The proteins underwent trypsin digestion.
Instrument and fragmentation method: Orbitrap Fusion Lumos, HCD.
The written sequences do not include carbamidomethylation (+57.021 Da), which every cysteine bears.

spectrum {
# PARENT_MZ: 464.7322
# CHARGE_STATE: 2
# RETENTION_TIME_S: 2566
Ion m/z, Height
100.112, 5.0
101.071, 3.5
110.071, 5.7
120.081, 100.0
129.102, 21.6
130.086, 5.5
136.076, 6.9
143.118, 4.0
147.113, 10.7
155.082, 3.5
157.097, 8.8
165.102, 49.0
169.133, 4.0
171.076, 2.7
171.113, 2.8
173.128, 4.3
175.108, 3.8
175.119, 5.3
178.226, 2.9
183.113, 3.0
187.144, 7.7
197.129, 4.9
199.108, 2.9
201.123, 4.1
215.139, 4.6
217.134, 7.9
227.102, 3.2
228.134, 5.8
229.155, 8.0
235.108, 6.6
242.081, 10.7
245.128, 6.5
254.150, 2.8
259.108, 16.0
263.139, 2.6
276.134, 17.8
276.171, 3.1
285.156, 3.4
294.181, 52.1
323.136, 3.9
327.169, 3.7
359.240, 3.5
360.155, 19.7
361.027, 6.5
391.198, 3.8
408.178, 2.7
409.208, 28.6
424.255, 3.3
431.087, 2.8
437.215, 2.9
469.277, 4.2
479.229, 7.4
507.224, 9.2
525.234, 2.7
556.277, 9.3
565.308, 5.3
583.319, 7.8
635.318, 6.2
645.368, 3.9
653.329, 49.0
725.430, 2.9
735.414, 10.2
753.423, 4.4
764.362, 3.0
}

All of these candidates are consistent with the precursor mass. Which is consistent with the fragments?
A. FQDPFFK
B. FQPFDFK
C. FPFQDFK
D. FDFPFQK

The answer is B, FQPFDFK.

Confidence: 99%
Peak annotations:
120.081  imm(F)
294.181  y2
653.329  y5
409.208  y3
129.102  y1-H2O
360.155  PFD internal
276.134  b2
259.108  b2-NH3
147.113  y1
556.277  y4
507.224  PFDF internal
217.134  PF-CO internal
245.128  PF internal
635.318  y5-H2O
130.086  y1-NH3
391.198  y6²⁺
327.169  y5²⁺
101.071  imm(Q)
276.171  y2-H2O
764.362  y6-NH3